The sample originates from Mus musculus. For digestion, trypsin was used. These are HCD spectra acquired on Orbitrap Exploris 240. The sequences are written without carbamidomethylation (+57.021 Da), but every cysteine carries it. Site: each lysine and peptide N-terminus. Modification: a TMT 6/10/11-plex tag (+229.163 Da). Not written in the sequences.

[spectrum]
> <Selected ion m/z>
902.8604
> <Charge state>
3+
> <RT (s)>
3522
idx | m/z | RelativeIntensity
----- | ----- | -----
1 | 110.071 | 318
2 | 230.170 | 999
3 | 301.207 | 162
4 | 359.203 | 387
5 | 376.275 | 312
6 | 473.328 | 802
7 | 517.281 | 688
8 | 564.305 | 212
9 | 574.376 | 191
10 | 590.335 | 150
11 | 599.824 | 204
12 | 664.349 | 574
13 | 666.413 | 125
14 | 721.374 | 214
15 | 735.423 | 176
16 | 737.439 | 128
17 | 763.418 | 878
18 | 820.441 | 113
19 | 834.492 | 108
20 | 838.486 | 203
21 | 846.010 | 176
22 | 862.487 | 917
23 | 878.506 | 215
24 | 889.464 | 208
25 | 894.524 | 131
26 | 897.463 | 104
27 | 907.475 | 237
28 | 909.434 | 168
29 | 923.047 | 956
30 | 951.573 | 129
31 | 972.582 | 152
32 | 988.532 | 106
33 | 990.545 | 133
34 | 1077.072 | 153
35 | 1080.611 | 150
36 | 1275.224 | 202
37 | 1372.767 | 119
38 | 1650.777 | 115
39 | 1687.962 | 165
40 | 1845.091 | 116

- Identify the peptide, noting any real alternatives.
  ATDFVVPGPGKVEITYTPK
Posterior probability: 0.99
Not ruled out: none found

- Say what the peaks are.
  tag ion at 230.17, y13++ at 923.05, b6+ at 862.49, b5+ at 763.42, y2+ at 473.33, b3+ at 517.28, b4+ at 664.35, y1+ at 376.28, b13++ at 878.51, y5+ at 838.49, y3+ at 574.38, a5+ at 735.42, y11++ at 846.01, b1+ at 301.21, y14++ at 972.58, y7+ at 1080.61, y6+ at 951.57, y4+ at 737.44, internal-PGPGK at 666.41, y13+ at 1845.09, a6+ at 834.49

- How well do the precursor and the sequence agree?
  Using the theoretical m/z of 902.8610, one obtains an error of -0.7 ppm.

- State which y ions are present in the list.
  y1, y2, y3, y4, y5, y6, y7, y11, y13 and y14.

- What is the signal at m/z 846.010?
  mz=846.010; ion=y11++; description=the last 11 residues (PGKVEITYTPK), charge 2+

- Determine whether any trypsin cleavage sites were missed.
  The missed-cleavage count is 1, with no cut after K11.